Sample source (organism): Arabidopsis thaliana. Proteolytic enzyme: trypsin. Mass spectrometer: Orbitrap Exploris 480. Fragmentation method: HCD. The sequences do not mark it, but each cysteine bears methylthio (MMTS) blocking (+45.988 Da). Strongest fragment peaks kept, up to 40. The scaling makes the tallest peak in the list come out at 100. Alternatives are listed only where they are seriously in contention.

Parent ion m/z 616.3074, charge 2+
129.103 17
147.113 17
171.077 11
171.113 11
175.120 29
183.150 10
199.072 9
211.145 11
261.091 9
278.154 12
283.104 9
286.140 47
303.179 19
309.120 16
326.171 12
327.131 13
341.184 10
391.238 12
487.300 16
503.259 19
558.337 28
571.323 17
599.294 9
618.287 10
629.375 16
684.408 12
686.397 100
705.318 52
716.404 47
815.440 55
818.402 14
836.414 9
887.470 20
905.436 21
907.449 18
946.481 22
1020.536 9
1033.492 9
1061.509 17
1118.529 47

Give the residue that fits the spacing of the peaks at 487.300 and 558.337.
Delta = 71.037; match: alanine (A) (residue mass 71.037).

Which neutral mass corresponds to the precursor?
1230.600 Da = 2 × (m/z − 1.00728).

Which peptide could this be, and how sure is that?
IGDMEGAAAIQR 99%

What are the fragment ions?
{"b2": 171.11, "y1": 175.12, "internal ME": 261.09, "b3": 286.14, "y2": 303.18, "y4": 487.30, "y5": 558.34, "y6": 629.38, "y7": 686.40, "y8": 815.44, "y9": 946.48, "y10": 1061.51, "y11": 1118.53}